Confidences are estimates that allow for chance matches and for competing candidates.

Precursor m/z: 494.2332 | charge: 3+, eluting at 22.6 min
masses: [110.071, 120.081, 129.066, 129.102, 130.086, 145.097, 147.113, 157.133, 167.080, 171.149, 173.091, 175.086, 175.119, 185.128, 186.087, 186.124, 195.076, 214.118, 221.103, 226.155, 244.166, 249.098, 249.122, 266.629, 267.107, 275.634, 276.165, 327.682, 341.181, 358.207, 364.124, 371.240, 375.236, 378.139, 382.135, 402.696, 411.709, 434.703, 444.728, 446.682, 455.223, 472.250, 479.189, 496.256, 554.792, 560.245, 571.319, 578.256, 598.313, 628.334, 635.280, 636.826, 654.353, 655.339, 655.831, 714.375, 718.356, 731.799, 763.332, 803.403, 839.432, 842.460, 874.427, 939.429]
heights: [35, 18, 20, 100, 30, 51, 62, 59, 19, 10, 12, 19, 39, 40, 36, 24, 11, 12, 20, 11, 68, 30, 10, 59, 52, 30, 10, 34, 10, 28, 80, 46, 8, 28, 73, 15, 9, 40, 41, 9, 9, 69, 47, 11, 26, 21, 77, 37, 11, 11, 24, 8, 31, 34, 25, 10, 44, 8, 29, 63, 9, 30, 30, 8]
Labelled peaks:
110.071 → Imm-H
129.102 → y1-H2O
130.086 → y1-NH3
147.113 → y1
186.087 → int(GQ)
186.124 → int(VN-CO)
214.118 → int(VN)
226.155 → y2-H2O
244.166 → y2
249.098 → b2-H2O
267.107 → b2
341.181 → y3-NH3
358.207 → y3
364.124 → b3-H2O
382.135 → b3
446.682 → b8-H2O^2
455.223 → y4-NH3
472.250 → y4
479.189 → b4
560.245 → b5-H2O
571.319 → y5
578.256 → b5
635.280 → b6
654.353 → y6-CH4SO
718.356 → y6
763.332 → b7
839.432 → y8-CH4SO
Leading candidate: EHDPVGQM[Oxidation]VNNPK, 99%
Mods: oxidation on M8
Molecular formula: C61H97N19O22S
Mass error: +0.1 ppm
Backbone bonds with an ion: 11 of 12
Source protein: Exportin-2 (CSE1L, P55060)
Residues: 913-925

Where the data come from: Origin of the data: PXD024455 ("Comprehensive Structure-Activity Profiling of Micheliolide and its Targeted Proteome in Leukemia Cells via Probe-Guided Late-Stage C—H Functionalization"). Sample from Homo sapiens. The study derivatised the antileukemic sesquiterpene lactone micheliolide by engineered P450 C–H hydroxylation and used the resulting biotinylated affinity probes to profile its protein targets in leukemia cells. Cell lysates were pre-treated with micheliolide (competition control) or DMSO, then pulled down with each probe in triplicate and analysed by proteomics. Conditions of this sample: strain: M9-ENL1; material: cell lysate; extract: neutravidin pull-down with biotinylated micheliolide probe. Protease for the digest: trypsin. The mass spectrometer used was Q Exactive Plus, with HCD as the fragmentation method.